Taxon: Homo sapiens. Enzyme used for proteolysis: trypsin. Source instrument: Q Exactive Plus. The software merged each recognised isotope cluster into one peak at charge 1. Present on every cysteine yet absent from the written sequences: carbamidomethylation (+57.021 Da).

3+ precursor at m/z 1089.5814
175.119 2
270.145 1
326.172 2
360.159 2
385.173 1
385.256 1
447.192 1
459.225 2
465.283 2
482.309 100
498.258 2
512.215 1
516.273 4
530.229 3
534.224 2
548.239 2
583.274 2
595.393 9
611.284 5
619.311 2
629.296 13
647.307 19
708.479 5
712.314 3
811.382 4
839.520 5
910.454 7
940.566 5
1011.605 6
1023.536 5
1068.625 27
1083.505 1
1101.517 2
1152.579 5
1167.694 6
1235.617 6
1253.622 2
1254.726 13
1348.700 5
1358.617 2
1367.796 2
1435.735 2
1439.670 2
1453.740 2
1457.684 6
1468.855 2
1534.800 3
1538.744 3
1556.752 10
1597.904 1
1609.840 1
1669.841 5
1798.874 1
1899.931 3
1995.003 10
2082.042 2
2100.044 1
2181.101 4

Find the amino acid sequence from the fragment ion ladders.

Converting the precursor at m/z 1089.5814 (3+) to neutral mass gives 3265.722 Da.

y ions in order from the C-terminus, measured from water plus a proton (19.018):
y1 175.119: +156.101 = R
y3 385.256: +210.137 = a mass that would fit L/I + P
y4 482.309: +97.053 = P
y5 595.393: +113.084 = L/I
y6 708.479: +113.086 = L/I
y7 839.520: +131.041 = M
y8 940.566: +101.046 = T
y9 1011.605: +71.039 = A
y10 1068.625: +57.020 = G
y11 1167.694: +99.069 = V
y12 1254.726: +87.032 = S
y14 1468.855: +214.129 = a mass that would fit L/I + T
y15 1597.904: +129.049 = E
Intact peptide (MH+) less the final y ion: 1668.83 = a gap (residues unknown)

Stepping through the b ions from the N-terminus, beginning from a proton (1.007):
b? 360.159: +359.152 = a gap (residues unknown)
b? 447.192: +87.033 = S
b? 548.239: +101.047 = T
b? 647.307: +99.068 = V
b? 1101.517: +454.210 = a gap (residues unknown)
b? 1358.617: +257.100 = a mass that would fit A + W, or C(+57.02) + P, or E + Q
b? 1457.684: +99.067 = V
b? 1556.752: +99.068 = V
b? 1669.841: +113.089 = L/I
b? 1798.874: +129.033 = E
b? 1899.931: +101.057 = T
b? 2100.044: +200.113 = a mass that would fit L/I + S, or T + V

Between the cleavages of b 1899.931 and y 1254.726, by the precursor mass: 113.08 = L/I

Putting the steps together: [gap 359.152]STV[gap 454.210][gap 257.100]VVLETLSVGATMLLP[gap 210.137]R. This is not a full sequence. Each L may be isoleucine.

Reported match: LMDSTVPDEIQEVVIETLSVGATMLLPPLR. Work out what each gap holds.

359.152 Da is LMD, whose residues add up to 359.151.
454.210 Da is PDEI, whose residues add up to 454.206.
257.100 Da is QE, whose residues add up to 257.101.
210.137 Da is PL, whose residues add up to 210.137.
Peptide mass: 3265.719 Da (calculated).

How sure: 0.99
Labelled peaks: 175.119 [y1], 360.159 [b3], 385.256 [y3], 447.192 [b4], 465.283 [y4-NH3], 482.309 [y4], 530.229 [b5-H2O], 548.239 [b5], 583.274 [internal PDEIQ], 595.393 [y5], 619.311 [a6], 629.296 [b6-H2O], 647.307 [b6], 708.479 [y6], 712.314 [internal PDEIQE], 839.520 [y7], 940.566 [y8], 1011.605 [y9], 1068.625 [y10], 1083.505 [b10-H2O], 1101.517 [b10], 1167.694 [y11], 1254.726 [y12], 1358.617 [b12], 1439.670 [b13-H2O], 1457.684 [b13], 1468.855 [y14], 1538.744 [b14-H2O], 1556.752 [b14], 1597.904 [y15], 1669.841 [b15], 1798.874 [b16], 1899.931 [b17], 1995.003 [b18-H2O], 2082.042 [b19-H2O], 2100.044 [b19], 2181.101 [b20-H2O]